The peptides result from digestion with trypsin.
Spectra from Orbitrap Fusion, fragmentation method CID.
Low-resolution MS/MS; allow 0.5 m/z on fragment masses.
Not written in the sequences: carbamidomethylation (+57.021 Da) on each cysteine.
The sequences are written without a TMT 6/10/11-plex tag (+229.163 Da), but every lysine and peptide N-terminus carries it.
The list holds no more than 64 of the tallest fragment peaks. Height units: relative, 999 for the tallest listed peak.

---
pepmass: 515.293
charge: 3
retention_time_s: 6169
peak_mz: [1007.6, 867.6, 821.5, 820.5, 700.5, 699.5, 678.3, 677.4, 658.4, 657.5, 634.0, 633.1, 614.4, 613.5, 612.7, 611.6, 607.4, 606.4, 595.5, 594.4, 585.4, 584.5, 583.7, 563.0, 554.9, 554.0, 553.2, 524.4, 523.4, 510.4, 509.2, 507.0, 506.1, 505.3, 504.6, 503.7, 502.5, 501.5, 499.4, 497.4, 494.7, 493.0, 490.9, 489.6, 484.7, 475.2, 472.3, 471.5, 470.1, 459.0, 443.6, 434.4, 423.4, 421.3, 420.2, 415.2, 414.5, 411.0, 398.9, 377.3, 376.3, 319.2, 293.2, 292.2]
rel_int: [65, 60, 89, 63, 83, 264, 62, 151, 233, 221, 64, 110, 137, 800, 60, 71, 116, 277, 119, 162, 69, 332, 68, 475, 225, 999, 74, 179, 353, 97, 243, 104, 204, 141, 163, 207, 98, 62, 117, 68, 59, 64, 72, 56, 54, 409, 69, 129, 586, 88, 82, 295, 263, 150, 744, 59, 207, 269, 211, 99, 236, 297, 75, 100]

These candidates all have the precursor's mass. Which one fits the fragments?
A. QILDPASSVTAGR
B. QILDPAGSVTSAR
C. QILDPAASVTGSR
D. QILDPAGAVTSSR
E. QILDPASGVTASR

Choice C (QILDPAASVTGSR). Series b and y, matched ions: 7 for A, 7 for B, 9 for C, 6 for D and 7 for E.

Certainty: 0.99
Matched peaks: 319.2 is y3 | 420.2 is y4 | 421.3 is y4 M+1 | 423.4 is y9²⁺ | 434.4 is b6²⁺ | 470.1 is b7²⁺ | 554.0 is b9-H2O²⁺ | 563.0 is b9²⁺ | 584.5 is b3 | 585.4 is b3 M+1 | 606.4 is y6 | 607.4 is y6 M+1 | 613.5 is b10²⁺ | 677.4 is y7 | 678.3 is y7 M+1 | 699.5 is b4 | 700.5 is b4 M+1 | 867.6 is b6 | 1007.6 is b8-H2O